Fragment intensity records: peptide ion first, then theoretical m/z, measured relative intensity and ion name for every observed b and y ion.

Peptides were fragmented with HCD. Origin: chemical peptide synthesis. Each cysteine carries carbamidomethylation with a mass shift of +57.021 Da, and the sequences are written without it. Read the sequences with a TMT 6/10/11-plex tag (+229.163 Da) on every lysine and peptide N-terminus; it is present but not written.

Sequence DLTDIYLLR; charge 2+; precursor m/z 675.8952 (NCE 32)
175.12   57 [y1]
288.20   4 [y2]
345.20   28 [b1]
401.29   2 [y3]
458.28   12 [b2]
559.33   6 [b3]
564.35   5 [y4]
674.36   100 [b4]
677.43   83 [y5]
787.44   42 [b5]
792.46   6 [y6]
893.51   12 [y7]
950.50   47 [b6]
1006.59   22 [y8]
1063.59   33 [b7]
1176.67   15 [b8]

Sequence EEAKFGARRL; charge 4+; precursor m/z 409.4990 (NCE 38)
132.10   1 [y1]
258.17   3 [y4^2]
286.68   4 [y5^2]
288.20   9 [y2]
359.21   45 [b1]
360.22   12 [y6^2]
383.25   16 [y8^3]
426.26   12 [y9^3]
458.78   100 [b4^2]
488.26   76 [b2]
532.31   5 [b5^2]
538.85   1 [y7^2]
559.29   16 [b3]
560.82   7 [b6^2]
572.36   2 [y5]
638.89   2 [y9^2]
674.39   2 [b8^2]
719.43   1 [y6]

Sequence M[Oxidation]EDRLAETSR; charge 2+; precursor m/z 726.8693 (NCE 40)
175.12   100 [y1]
262.15   15 [y2]
363.20   69 [y3]
416.74   54 [y7^2]
474.25   39 [y8^2]
492.24   12 [y4]
538.77   16 [y9^2]
563.28   23 [y5]
621.28   6 [b3]
676.36   55 [y6]
832.46   29 [y7]
1076.53   11 [y9]

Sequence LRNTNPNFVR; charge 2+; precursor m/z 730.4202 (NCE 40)
175.12   100 [y1]
274.19   15 [y2]
343.25   10 [b1]
414.75   12 [b5^2]
421.26   8 [y3]
463.27   11 [b6^2]
499.36   7 [b2]
520.30   55 [b7^2]
593.83   26 [b8^2]
632.35   17 [y5]
643.36   12 [b9^2]
828.49   14 [b5]
847.44   8 [y7]
961.48   15 [y8]
1039.58   10 [b7]
1186.65   9 [b8]